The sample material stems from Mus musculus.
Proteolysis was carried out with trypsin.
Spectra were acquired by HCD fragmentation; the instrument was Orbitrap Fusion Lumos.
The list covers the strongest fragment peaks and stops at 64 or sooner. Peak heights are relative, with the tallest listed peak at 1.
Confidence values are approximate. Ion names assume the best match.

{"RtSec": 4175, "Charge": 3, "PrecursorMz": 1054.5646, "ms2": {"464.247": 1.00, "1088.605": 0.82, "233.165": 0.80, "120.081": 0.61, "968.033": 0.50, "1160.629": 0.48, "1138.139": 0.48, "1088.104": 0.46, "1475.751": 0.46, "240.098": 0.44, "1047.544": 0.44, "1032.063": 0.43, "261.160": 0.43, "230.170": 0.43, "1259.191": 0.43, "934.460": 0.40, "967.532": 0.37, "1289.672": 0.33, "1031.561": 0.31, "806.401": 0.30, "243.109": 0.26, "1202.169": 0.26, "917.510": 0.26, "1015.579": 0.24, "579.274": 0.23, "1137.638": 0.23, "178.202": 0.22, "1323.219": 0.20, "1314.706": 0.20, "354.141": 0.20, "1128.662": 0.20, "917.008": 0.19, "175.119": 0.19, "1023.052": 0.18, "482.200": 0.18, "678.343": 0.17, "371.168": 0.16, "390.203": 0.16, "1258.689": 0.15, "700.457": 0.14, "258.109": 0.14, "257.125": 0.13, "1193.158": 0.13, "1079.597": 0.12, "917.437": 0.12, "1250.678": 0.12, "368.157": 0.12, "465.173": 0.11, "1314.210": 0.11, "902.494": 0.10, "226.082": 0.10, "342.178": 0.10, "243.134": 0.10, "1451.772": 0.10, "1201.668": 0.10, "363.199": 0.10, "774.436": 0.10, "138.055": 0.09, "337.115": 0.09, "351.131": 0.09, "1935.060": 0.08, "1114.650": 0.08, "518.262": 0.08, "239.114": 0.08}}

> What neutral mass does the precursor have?
3160.672 Da, calculated as (m/z − 1.00728) × 3.

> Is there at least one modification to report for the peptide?
Yes, the peptide is modified: a TMT 6/10/11-plex tag on K12.

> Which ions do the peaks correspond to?
175.119	y1
363.199	y3
464.247	y4
579.274	y5
678.343	y6
806.401	y7
934.460	y8
1047.544	y9
1160.629	y10
1289.672	y11
1475.751	y12
917.008	y13++
967.532	y14++
1031.561	y15++
1088.104	y16++
1137.638	y17++
1201.668	y18++
1258.689	y19++
261.160	b2
390.203	b3
518.262	b4
917.437	y8-NH3
1023.052	y15-NH3++
1079.597	y16-NH3++
1193.158	y18-NH3++
1314.210	y20-NH3++
233.165	a2
240.098	int. EQ-H2O
243.109	int. QN
243.134	int. LE
257.125	int. QQ
258.109	int. EQ
342.178	int. NQV
371.168	int. QQN
700.457	int. LQTK[TMT6plex]
774.436	int. TK[TMT6plex]WE
120.081	immonium F
230.170	intact tag
917.510	y13++ 13C
968.033	y14++ 13C
1032.063	y15++ 13C
1088.605	y16++ 13C
1138.139	y17++ 13C
1202.169	y18++ 13C
1259.191	y19++ 13C
1314.706	y20-NH3++ 13C

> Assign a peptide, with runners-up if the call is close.
FLEQQNQVLQTK[TMT6plex]WELLQQVDTSTR
Estimated confidence: 99%
Alternative assignments: none